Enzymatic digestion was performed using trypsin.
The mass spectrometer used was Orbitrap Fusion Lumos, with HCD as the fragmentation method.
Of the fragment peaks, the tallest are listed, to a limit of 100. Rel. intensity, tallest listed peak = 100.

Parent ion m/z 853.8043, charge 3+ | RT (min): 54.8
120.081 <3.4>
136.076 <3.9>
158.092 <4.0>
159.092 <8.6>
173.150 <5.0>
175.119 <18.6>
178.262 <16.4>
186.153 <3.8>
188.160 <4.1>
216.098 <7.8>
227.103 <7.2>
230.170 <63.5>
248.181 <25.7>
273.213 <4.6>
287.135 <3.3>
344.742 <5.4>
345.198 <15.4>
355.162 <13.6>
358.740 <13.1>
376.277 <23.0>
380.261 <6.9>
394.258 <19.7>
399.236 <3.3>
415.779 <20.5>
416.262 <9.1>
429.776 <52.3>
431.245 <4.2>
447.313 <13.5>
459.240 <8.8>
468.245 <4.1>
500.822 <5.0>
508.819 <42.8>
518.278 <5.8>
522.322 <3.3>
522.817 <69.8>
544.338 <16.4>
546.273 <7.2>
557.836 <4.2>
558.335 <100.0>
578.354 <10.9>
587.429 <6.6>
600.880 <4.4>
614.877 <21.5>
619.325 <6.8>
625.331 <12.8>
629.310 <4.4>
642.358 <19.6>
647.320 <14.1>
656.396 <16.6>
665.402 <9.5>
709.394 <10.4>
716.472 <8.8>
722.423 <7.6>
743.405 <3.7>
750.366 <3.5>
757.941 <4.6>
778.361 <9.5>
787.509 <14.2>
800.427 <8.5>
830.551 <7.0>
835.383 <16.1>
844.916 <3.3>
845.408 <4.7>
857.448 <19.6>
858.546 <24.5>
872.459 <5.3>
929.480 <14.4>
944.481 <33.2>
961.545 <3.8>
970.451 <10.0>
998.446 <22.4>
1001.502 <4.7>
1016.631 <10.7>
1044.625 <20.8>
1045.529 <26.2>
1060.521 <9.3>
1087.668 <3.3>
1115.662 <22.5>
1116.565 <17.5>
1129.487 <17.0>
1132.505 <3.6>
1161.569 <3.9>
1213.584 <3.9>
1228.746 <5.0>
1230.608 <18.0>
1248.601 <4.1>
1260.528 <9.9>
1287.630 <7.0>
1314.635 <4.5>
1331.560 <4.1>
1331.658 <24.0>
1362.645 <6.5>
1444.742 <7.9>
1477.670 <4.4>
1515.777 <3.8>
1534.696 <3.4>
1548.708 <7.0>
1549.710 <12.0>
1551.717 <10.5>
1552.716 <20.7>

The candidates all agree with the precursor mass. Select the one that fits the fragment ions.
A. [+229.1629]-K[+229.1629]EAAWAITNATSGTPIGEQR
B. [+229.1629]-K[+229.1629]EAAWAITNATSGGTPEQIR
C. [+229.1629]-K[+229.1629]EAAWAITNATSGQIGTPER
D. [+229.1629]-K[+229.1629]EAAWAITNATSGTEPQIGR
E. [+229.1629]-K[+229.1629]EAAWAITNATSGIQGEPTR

B.

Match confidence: firm, 99%
Fragment ions:
y1-NH3 158.092
imm(W) 159.092
y1 175.119
int(TN) 216.098
int(PE) 227.103
cleaved tag 230.170
int(TNA) 287.135
int(PEQ) 355.162
b2++ 358.740
b3++ 394.258
y3-NH3 399.236
y3 416.262
b4++ 429.776
int(PEQI) 468.245
b5++ 522.817
b6++ 558.335
b1 587.429
b7++ 614.877
y5-NH3 625.331
y5 642.358
b8-H2O++ 656.396
b8++ 665.402
b2 716.472
b9++ 722.423
y6 743.405
b10++ 757.941
b3 787.509
y7 800.427
a4 830.551
y8 857.448
b4 858.546
y9 944.481
a5 1016.631
b5 1044.625
y10 1045.529
a6 1087.668
b6 1115.662
y11 1116.565
y12-NH3 1213.584
b7 1228.746
y12 1230.608
y13-NH3 1314.635
y13 1331.658
y14 1444.742
y15 1515.777
Probably co-isolated: [+229.1629]-DNSTMGYMMAK[+229.1629] (2+), giving y1 376.277, y2 447.313, b2 459.240, b3 546.273, y3 578.354, b4 647.320, y4 709.394, b5 778.361, b6 835.383, y5 872.459, y6 929.480, b7 998.446, y7 1060.521, b8 1129.487, y8 1161.569, y9 1248.601, b9 1260.528, b10 1331.560, y10 1362.645